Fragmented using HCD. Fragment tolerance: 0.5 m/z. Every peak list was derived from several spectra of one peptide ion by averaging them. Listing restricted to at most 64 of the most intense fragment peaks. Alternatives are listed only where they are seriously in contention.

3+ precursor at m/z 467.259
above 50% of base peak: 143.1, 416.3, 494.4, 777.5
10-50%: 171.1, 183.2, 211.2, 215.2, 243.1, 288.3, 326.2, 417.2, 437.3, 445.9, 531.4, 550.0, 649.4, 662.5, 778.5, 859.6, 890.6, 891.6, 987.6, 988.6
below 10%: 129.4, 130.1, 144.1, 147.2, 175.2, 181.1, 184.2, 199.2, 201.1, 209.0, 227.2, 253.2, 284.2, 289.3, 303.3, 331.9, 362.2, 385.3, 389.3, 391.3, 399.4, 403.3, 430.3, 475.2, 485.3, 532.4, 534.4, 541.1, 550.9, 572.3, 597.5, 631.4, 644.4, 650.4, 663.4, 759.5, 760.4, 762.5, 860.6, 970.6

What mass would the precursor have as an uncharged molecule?
From (m/z − 1.00728) × 3 we get 1398.755 Da.

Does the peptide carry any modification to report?
None.

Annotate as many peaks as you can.
777.5 (y6), 494.4 (y8^2), 416.3 (y3), 987.6 (y8), 890.6 (y7), 662.5 (y5), 171.1 (b2), 778.5 (y6 isotope), 531.4 (y4), 417.2 (y3 isotope), 891.6 (y7 isotope), 988.6 (y8 isotope), 445.9 (y7^2), 663.4 (y5 isotope), 209.0 (y3^2), 759.5 (y6-H2O), 389.3 (y6^2), 284.2 (b3), 303.3 (y2), 970.6 (y8-NH3), 147.2 (y1), 399.4 (y3-NH3), 532.4 (y4 isotope), 644.4 (y5-H2O), 130.1 (y1-NH3)

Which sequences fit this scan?
GLLEPLDMDLRK 99%

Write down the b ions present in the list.
b2 and b3.

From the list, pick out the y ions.
y1, y2, y3, y4, y5, y6, y7 and y8.

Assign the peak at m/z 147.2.
The peak at m/z 147.2 is the ion y1, which here means the last residue (K), charge 1+.